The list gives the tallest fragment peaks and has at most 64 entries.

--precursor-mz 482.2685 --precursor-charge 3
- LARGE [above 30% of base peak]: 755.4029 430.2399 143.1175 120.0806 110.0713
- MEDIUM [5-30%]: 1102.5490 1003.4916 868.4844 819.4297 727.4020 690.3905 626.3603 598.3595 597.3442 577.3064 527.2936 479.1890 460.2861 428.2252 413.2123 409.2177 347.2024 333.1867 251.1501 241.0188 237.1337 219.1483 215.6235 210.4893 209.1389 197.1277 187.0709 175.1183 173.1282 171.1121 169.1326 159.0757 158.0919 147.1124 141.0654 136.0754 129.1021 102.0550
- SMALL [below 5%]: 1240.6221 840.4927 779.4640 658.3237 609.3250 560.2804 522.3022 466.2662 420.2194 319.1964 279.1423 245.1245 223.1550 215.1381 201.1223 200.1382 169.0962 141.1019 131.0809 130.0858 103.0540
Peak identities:
y1+ 175.12
y3+ 333.19
y4+ 430.24
y4++ 215.62
y5+ 577.31
y6+ 690.39
y7+ 819.43
b4+ 428.23
b5+ 527.29
b6+ 626.36
b7+ 755.40
b8+ 868.48
y1-NH3+ 158.09
y2-NH3+ 245.12
y4-NH3+ 413.21
y5-NH3+ 560.28
b2-NH3++ 120.08
a7+ 727.40
a8+ 840.49
int(AS-CO) 131.08
int(AS-H2O) 141.07
int(PA-CO) 141.10
int(AS) 159.08
int(PA) 169.10
imm E 102.06
Possible identities:
  VRGDVVEIFPASR (prob. 99%)
Modifications: none | Calculated monoisotopic mass: 1443.7834 Da | Share of listed intensity explained: 52% | Bonds covered: 8 of 12 | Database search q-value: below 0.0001 | Protein match: UvrABC system protein B (uvrB, P37954) | Neutral mass: 1443.784 Da

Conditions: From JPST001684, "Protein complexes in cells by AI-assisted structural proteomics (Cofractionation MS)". Taxon: Bacillus subtilis subsp. subtilis str. 168. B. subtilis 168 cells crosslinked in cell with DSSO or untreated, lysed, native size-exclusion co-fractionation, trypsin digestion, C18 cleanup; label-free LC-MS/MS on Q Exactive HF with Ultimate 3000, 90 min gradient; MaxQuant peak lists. Experimental condition: strain: 168. Enzyme used for proteolysis: trypsin.